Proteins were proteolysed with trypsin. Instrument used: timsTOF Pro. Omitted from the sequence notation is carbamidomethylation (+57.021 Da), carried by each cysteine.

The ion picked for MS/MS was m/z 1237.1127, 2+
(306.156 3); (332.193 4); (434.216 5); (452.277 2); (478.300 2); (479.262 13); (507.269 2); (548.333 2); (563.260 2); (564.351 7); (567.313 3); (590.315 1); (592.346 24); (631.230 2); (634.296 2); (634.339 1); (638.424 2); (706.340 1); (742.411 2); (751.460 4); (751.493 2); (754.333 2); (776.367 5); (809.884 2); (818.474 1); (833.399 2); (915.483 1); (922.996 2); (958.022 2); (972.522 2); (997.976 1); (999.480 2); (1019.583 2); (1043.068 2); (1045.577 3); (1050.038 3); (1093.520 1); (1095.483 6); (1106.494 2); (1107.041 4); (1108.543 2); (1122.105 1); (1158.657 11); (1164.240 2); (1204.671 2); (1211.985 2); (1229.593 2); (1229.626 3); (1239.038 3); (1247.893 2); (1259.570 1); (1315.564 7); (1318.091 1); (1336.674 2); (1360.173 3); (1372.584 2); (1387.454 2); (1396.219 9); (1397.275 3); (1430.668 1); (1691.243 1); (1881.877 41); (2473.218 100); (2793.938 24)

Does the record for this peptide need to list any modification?
None.

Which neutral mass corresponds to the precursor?
Multiplying (m/z − 1.00728) by 2 gives a neutral mass of 2472.211 Da.

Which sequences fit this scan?
#1 IFAFIPGADLIGYGFDAAAEQMR (prob. 99%)

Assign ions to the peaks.
precursor 2473.218 | y18 1881.877 | b5 592.346 | b4 479.262 | b11 1158.657 | a5 564.351 | y12 1315.564 | y10 1095.483 | y7 776.367 | y3 434.216 | y21²⁺ 1107.041 | b3 332.193 | int. PGADLI 567.313 | b10 1045.577 | y2 306.156 | y5 634.296 | y4 563.260 | y19²⁺ 997.976

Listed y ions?
y2, y3, y4, y5, y7, y10, y12, y18, y19 and y21.